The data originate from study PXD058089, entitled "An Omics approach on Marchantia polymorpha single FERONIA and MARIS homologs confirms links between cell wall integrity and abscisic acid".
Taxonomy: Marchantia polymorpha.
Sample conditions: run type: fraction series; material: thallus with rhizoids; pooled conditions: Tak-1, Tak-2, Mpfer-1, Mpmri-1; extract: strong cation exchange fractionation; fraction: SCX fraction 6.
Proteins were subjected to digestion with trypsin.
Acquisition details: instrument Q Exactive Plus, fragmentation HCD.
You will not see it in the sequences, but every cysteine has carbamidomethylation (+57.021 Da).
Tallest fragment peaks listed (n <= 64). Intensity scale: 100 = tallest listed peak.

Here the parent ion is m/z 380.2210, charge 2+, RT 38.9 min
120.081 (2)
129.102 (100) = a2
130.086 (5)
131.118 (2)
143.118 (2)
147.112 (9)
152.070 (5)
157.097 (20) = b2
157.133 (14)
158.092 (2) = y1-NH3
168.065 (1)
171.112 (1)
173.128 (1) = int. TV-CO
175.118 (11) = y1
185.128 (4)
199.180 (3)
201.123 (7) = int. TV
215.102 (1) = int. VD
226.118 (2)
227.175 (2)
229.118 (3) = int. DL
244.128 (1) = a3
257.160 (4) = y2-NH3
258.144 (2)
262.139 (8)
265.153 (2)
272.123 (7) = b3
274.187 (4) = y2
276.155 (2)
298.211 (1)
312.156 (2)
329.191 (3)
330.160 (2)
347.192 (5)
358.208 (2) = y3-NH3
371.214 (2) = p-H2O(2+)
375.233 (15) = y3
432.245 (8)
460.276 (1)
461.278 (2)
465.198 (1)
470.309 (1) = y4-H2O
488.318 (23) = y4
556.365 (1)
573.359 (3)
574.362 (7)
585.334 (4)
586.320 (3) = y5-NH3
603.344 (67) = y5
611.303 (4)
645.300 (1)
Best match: GVDLTVR
Confidence: 0.98
Alternatives: none in contention
Mods: none
Molecular formula: C32H58N10O11
Calculated monoisotopic mass: 758.4287 Da
Precursor mass error: -1.6 ppm
Matched intensity: 71%
Cleavages seen: 5 of 6
Protein match: ABC transporter domain-containing protein (AXG93_638s1440, A0A176W6Z8)
Residues: 129-135
Apparently also in the isolation window: AILIAEK [z=2] - y1 147.112, b2 185.128, y2 276.155, b3 298.211, y3 347.192, y4 460.276, y5 573.359